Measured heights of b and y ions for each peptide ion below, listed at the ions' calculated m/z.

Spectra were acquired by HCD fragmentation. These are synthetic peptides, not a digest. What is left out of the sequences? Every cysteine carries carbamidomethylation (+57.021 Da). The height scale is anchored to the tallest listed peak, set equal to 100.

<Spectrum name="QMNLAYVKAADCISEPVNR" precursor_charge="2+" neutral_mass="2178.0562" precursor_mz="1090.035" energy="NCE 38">
<Mz>1692.837 1621.800 1458.737 1359.669 1231.574 1160.536 1089.499 974.472 814.442 721.334 701.358 680.338 614.326 558.270 487.233 485.283 374.149 289.162 260.106 175.119</Mz>
<ab>7 12 22 49 56 29 20 67 8 7 17 7 3 12 17 100 45 3 33 20</ab>
<ann>"y15" "y14" "y13" "y12" "y11" "y10" "y9" "y8" "y7" "b6" "y6" "y12++" "y5" "b5" "b4" "y4" "b3" "y2" "b2" "y1"</ann>
</Spectrum>

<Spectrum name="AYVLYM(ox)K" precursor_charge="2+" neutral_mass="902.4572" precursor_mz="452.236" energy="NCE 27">
<Mz>832.427 669.364 570.296 457.212 447.260 416.717 335.186 334.176 294.148 235.108 147.113</Mz>
<ab>8 100 67 39 1 3 5 16 22 71 4</ab>
<ann>"y6" "y5" "y4" "y3" "b4" "y6++" "y5++" "b3" "y2" "b2" "y1"</ann>
</Spectrum>

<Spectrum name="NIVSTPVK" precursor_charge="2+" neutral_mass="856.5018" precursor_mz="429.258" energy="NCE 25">
<Mz>743.466 630.382 531.314 444.282 372.237 343.234 327.203 315.695 246.181 228.134 147.113</Mz>
<ab>1 100 22 3 2 9 4 1 1 24 2</ab>
<ann>"y7" "y6" "y5" "y4" "y7++" "y3" "b3" "y6++" "y2" "b2" "y1"</ann>
</Spectrum>

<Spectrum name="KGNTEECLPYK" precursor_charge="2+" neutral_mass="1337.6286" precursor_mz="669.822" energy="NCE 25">
<Mz>1210.541 1192.530 1153.519 1039.476 1029.467 938.429 932.414 819.330 809.386 680.344 659.299 596.769 530.257 520.313 515.237 466.711 407.229 401.214 310.176 300.167 186.124 147.113</Mz>
<ab>55 27 11 11 5 13 83 13 15 16 11 2 7 6 8 2 100 2 13 3 6 25</ab>
<ann>"y10" "b10" "y9" "y8" "b9" "y7" "b8" "b7" "y6" "y5" "b6" "b10++" "b5" "y4" "b9++" "b8++" "y3" "b4" "y2" "b3" "b2" "y1"</ann>
</Spectrum>

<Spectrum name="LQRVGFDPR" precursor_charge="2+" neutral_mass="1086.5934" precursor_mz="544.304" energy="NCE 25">
<Mz>913.489 816.436 690.357 591.289 497.319 398.251 272.172 242.150 175.119</Mz>
<ab>1 79 1 1 1 1 100 1 1</ab>
<ann>"b8" "b7" "y6" "y5" "b4" "b3" "y2" "b2" "y1"</ann>
</Spectrum>

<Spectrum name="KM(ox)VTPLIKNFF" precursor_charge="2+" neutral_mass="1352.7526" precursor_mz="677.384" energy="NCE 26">
<Mz>1225.665 1078.630 1041.613 979.561 927.570 878.513 799.475 781.461 686.391 668.377 613.336 594.844 555.293 521.310 476.254 464.288 427.198 375.206 313.155 276.138 166.086</Mz>
<ab>19 21 6 22 33 69 91 8 27 41 6 100 54 57 41 5 14 23 25 18 8</ab>
<ann>"y10" "y9" "b9" "y8" "b8" "y7" "b7" "y6" "b6" "y5" "y10++" "b10++" "y4" "b9++" "b4" "b8++" "y3" "b3" "y2" "b2" "y1"</ann>
</Spectrum>